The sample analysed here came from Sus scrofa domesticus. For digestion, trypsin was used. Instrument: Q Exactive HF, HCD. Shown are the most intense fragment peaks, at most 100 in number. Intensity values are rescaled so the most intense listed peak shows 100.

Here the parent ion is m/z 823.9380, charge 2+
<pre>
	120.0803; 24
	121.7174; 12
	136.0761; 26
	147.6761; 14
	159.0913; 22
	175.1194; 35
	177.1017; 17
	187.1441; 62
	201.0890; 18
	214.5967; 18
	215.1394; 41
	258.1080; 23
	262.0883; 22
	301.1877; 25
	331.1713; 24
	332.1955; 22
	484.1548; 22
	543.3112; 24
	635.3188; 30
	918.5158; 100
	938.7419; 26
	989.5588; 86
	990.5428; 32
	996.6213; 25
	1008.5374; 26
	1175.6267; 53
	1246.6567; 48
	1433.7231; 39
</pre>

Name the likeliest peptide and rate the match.
TLGEAWAALVSMLER
Conf.: confident

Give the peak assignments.
918.52 → y8
187.14 → a2
1175.63 → y10
1246.66 → y11
215.14 → b2
175.12 → y1
635.32 → y5
258.11 → internal GEA
159.09 → W immonium
201.09 → internal EA

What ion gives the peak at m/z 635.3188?
Peak m/z 635.3188 -> y5: the last 5 residues (SMLER), charge 1+.

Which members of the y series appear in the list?
y1, y5, y8, y10 and y11.

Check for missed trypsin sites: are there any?
None.

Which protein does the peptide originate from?
Coiled-coil domain-containing protein 141 (A0A8D0Z1M2), residues 108 to 122; number of other genes with the same peptide: 30.